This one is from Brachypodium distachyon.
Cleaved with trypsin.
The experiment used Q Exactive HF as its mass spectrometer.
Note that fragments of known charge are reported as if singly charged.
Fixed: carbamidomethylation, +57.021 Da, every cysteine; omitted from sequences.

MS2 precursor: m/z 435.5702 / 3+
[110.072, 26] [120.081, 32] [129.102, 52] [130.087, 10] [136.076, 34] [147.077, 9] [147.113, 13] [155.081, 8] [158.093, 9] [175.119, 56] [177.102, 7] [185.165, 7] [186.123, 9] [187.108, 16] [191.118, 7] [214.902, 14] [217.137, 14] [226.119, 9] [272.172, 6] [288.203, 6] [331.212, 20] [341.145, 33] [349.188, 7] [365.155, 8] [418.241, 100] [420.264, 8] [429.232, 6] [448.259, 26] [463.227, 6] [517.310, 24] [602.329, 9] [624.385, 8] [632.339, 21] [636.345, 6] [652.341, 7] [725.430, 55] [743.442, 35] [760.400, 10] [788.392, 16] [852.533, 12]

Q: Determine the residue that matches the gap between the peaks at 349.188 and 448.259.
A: Difference 99.071, in line with valine (V) (residue mass 99.068).

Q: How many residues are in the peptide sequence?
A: It contains 13 residues.

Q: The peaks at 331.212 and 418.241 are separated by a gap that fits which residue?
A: Taking the difference yields 87.029, in agreement with serine (S), residue mass 87.032.

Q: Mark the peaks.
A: 418.241 is y4 | 175.119 is y1 | 136.076 is Imm-Y | 341.145 is int. PGAD | 448.259 is b4 | 517.310 is y5 | 632.339 is y6 | 331.212 is y3 | 187.108 is int. VS | 788.392 is b8 | 760.400 is y8 | 602.329 is b6 | 158.093 is y1-NH3 | 186.123 is b2 | 226.119 is int. PGA | 155.081 is int. PG | 420.264 is a4 | 349.188 is b3 | 429.232 is y9++

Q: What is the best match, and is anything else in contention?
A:
  GKYVPGADVSGVR (0.99)

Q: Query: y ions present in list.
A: y1, y3, y4, y5, y6, y8 and y9.

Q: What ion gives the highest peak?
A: The ion y4 gives the peak at m/z 418.241; it corresponds to the last 4 residues (SGVR), charge 1+.

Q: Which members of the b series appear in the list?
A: b2, b3, b4, b6 and b8.

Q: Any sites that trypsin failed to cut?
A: Count: 1. Location: after K2.